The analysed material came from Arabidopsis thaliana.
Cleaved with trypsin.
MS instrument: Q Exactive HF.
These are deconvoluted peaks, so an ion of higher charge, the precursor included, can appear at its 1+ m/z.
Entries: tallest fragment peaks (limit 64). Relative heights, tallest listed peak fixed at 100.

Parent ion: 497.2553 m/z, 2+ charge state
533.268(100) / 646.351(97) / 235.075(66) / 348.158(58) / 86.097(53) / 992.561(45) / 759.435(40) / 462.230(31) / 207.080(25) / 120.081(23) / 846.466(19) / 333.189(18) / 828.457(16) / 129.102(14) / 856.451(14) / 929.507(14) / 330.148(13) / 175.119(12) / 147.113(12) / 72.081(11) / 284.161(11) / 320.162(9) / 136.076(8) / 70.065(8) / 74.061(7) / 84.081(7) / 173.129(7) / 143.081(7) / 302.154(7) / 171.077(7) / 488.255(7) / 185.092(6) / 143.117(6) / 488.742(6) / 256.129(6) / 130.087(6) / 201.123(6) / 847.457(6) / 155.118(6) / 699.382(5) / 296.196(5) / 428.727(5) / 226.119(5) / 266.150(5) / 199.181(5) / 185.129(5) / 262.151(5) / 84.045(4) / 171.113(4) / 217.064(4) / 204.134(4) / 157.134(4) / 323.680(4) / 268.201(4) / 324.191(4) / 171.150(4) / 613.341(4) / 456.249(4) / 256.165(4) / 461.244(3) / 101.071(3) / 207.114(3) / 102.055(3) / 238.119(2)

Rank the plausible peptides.
M[Oxidation]SLLAEASR
Certainty: 0.99

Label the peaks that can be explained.
175.119 (y1), 262.151 (y2), 333.189 (y3), 462.230 (y4), 533.268 (y5), 646.351 (y6), 323.680 (y6++), 759.435 (y7), 846.466 (y8), 235.075 (b2), 348.158 (b3), 461.244 (b4), 828.457 (y8-H2O), 171.077 (b2-CH4SO), 217.064 (b2-H2O), 284.161 (b3-CH4SO), 330.148 (b3-H2O), 207.080 (a2), 320.162 (a3), 488.255 (p-H2O++), 488.742 (p-NH3++), 157.134 (internal-LA-CO), 173.129 (internal-SL-CO), 185.129 (internal-LA), 201.123 (internal-SL), 84.045 (Imm-E-H2O), 86.097 (Imm-L/I), 102.055 (Imm-E)